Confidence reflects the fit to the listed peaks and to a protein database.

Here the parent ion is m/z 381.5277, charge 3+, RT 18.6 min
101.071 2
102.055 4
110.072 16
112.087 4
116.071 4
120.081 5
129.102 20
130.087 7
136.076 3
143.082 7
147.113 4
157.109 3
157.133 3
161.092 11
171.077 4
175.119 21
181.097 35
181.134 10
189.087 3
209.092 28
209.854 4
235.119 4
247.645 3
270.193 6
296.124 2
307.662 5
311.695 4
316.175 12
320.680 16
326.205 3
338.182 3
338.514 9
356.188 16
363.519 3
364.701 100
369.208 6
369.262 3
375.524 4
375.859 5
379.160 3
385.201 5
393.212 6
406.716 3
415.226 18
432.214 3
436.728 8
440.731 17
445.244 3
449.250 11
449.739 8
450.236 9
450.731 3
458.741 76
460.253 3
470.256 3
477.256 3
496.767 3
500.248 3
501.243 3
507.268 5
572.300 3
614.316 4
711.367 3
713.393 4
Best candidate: EPSTPHRYR
Confidence in the match: 99%
Chemical formula: C49H75N17O15
Monoisotopic mass: 1141.5629 Da
Precursor error: -1.4 ppm
Protein match: Citron Rho-interacting kinase (CIT, O14578)
Neutral mass: 1141.561 Da
Order not shown by the fragments: none
Fragment annotation:
102.055	a1
110.072	imm H
112.087	imm R-NH3
136.076	imm Y
157.109	y1-H2O
161.092	ST-CO internal
171.077	ST-H2O internal
175.119	y1
189.087	ST internal
209.092	b2-H2O
235.119	PH internal
247.645	y3^2
296.124	b3-H2O
307.662	y4-NH3^2
316.175	y4^2
338.182	y2
338.514	y8^3
356.188	y5-NH3^2
364.701	y5^2
375.524	prec-H2O^3
375.859	prec-H2O^3 isotope
406.716	y6-NH3^2
415.226	y6^2
449.739	y7-H2O^2
450.236	y7-H2O^2 isotope
458.741	y7^2
477.256	y3-NH3
507.268	y8^2
614.316	y4-NH3
711.367	y5-NH3

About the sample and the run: organism=Homo sapiens. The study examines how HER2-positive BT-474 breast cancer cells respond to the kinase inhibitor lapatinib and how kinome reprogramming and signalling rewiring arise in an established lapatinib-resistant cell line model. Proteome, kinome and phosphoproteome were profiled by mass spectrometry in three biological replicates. Experimental condition: material: cultured breast cancer cells; fraction: 01. Peptides were generated by digestion with trypsin. Dissociation method: HCD.